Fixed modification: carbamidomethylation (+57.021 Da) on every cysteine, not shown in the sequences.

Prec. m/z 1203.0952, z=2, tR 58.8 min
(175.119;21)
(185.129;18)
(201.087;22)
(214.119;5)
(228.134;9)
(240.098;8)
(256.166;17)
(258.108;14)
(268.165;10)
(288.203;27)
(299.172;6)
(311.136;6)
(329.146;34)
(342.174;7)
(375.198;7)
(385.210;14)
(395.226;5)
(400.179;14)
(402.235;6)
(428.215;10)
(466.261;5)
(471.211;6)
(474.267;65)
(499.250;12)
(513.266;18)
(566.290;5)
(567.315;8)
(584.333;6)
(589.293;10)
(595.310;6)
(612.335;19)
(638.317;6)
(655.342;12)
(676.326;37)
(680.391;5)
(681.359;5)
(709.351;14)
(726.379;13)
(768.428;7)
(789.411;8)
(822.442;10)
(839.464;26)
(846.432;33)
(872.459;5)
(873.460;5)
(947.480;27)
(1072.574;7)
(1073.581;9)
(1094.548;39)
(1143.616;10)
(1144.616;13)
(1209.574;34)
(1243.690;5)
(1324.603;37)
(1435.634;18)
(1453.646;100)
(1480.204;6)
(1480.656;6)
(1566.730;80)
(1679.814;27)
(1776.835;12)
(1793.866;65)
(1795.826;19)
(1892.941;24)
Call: AIAEQVNLIEDDFTGLSDGELR, firm, 99%
Modifications: none; Elemental formula: C103H165N27O39; Mass error: +0.0 ppm; Bonds covered: 19 of 21; Protein match: Protein translocase subunit SecA (secA, Q0RR55); Location: 20-41; Organism: Frankia alni
Peaks accounted for: 175.119: y(1) | 288.203: y(2) | 474.267: y(4) | 589.293: y(5) | 676.326: y(6) | 789.411: y(7) | 846.432: y(8) | 947.480: y(9) | 1094.548: y(10) | 1209.574: y(11) | 1324.603: y(12) | 1453.646: y(13) | 1566.730: y(14) | 1679.814: y(15) | 1793.866: y(16) | 1892.941: y(17) | 185.129: b(2) | 256.166: b(3) | 385.210: b(4) | 513.266: b(5) | 612.335: b(6) | 726.379: b(7) | 839.464: b(8) | 1435.634: y(13)-H2O | 1776.835: y(16)-NH3 | 595.310: b(6)-NH3 | 709.351: b(7)-NH3 | 822.442: b(8)-NH3 | 201.087: int AE | 214.119: int VN | 228.134: int QV | 240.098: int EQ-H2O | 258.108: int EQ | 311.136: int AEQ-H2O | 329.146: int AEQ | 428.215: int AEQV

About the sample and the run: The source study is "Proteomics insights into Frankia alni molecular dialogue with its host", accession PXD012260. The origin of the sample is Frankia alni ACN14a. The sample was digested using trypsin. MS/MS acquired on Q Exactive.